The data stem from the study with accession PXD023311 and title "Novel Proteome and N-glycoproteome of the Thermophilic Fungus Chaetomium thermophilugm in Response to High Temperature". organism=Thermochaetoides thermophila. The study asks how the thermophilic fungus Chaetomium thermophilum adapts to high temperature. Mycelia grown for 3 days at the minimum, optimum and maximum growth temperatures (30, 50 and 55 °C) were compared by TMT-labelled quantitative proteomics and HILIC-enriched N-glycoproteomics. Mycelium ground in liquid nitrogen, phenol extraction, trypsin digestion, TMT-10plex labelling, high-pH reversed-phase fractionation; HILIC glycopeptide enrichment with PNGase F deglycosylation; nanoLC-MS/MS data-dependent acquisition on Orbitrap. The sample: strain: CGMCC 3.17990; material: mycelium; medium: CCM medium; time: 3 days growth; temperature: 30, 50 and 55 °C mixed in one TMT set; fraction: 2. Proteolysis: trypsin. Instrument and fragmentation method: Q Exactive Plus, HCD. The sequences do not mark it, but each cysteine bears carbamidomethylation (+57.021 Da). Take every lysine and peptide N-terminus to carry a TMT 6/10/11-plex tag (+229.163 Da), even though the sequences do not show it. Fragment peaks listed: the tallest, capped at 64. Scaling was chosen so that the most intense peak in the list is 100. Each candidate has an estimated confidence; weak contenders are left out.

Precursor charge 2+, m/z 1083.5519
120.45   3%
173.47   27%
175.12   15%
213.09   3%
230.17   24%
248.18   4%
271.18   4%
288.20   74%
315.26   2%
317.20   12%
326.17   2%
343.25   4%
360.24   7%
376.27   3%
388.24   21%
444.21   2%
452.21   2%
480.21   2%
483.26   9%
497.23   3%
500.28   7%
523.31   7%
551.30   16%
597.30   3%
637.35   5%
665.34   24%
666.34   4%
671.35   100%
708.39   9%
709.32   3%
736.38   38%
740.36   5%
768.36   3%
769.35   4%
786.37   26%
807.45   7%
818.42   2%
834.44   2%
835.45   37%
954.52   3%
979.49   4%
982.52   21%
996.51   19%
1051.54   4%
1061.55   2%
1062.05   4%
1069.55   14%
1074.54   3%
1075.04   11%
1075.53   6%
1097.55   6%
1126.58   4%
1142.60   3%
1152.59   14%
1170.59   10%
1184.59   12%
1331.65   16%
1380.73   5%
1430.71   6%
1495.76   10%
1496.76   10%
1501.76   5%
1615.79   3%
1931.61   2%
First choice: SAYNAVFSTPIN(deam)GNPDLR
Est. probability: 99%
Runners-up: nothing close
Formula: C93[13C]4H149N24[15N]O31
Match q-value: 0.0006
Protein match: Putative mitochondrial outer membrane beta-barrel protein (CTHT_0046540, G0S9N6)
Measured neutral mass: 2165.089 Da
Order not shown by the fragments: P10-I11, G13-N14, P15-D16
Peak labels: 175.12 [y1], 288.20 [y2], 500.28 [y4], 671.35 [y6], 786.37 [y7], 996.51 [y9], 1097.55 [y10], 1184.59 [y11], 1331.65 [y12], 1430.71 [y13], 1501.76 [y14], 1615.79 [y15], 317.20 [b1], 388.24 [b2], 551.30 [b3], 665.34 [b4], 736.38 [b5], 835.45 [b6], 982.52 [b7], 1069.55 [b8], 1170.59 [b9], 1380.73 [b11], 1495.76 [b12], 271.18 [y2-NH3], 483.26 [y4-NH3], 597.30 [y5-NH3], 768.36 [y7-H2O], 769.35 [y7-NH3], 979.49 [y9-NH3], 818.42 [b6-NH3], 1051.54 [b8-H2O], 1152.59 [b9-H2O], 360.24 [a2], 523.31 [a3], 637.35 [a4], 708.39 [a5], 807.45 [a6], 954.52 [a7], 1142.60 [a9], 1074.54 [precursor-H2O 2+], 1075.04 [precursor-NH3 2+], 213.09 [internal-PD], 326.17 [internal-PIN(deam)], 497.23 [internal-PIN(deam)GN], 230.17 [tag ion], 1496.76 [b12 M+1]